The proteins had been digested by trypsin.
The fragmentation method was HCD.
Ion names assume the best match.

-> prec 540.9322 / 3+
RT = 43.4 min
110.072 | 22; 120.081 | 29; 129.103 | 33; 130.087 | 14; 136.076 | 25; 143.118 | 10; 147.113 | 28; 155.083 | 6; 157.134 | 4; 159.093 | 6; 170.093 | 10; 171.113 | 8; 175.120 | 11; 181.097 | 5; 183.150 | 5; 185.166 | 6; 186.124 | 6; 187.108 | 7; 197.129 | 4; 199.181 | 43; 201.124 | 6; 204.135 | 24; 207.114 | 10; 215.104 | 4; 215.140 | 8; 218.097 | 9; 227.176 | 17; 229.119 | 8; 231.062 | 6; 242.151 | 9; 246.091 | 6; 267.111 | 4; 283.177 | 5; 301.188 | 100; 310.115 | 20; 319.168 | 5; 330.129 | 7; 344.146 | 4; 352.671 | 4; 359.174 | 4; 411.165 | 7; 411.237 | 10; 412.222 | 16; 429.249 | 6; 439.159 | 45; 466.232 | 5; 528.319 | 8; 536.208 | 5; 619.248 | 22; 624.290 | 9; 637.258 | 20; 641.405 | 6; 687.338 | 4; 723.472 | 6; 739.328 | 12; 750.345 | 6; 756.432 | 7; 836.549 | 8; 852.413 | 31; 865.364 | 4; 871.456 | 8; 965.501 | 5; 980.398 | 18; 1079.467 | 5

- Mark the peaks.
  H immonium 110.072
y_1-H2O 129.103
y_1-NH3 130.087
y_1 147.113
int(PG) 155.083
y_2-H2O 186.124
y_2-NH3 187.108
int(TL-H2O) 197.129
int(LD-CO) 201.124
y_2 204.135
int(DV) 215.104
int(TL) 215.140
int(LD) 229.119
int(DD) 231.062
int(LQ) 242.151
int(HE) 267.111
y_3-H2O 283.177
y_3 301.188
b_3 310.115
int(DDV) 330.129
int(LDD) 344.146
a_4 411.165
y_4-H2O 411.237
y_4-NH3 412.222
y_4 429.249
b_4 439.159
b_5 536.208
b_6-H2O 619.248
b_6 637.258
y_6 641.405
b_7 750.345
y_7 756.432
b_8 865.364
y_8 871.456
b_9 980.398
b_10 1079.467

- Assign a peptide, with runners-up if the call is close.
  DGHEPTLDDVLQPGK
Match confidence: near certain

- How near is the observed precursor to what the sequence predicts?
  The error is -2.7 ppm, given a calculated m/z of 540.9336.

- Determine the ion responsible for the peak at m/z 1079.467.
  The ion at m/z 1079.467 is b_10, corresponding to the first 10 residues (DGHEPTLDDV), charge 1+.

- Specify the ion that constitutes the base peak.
  m/z 301.188 is y_3: the last 3 residues (PGK), charge 1+.

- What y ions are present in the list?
  y1, y2, y3, y4, y6, y7 and y8.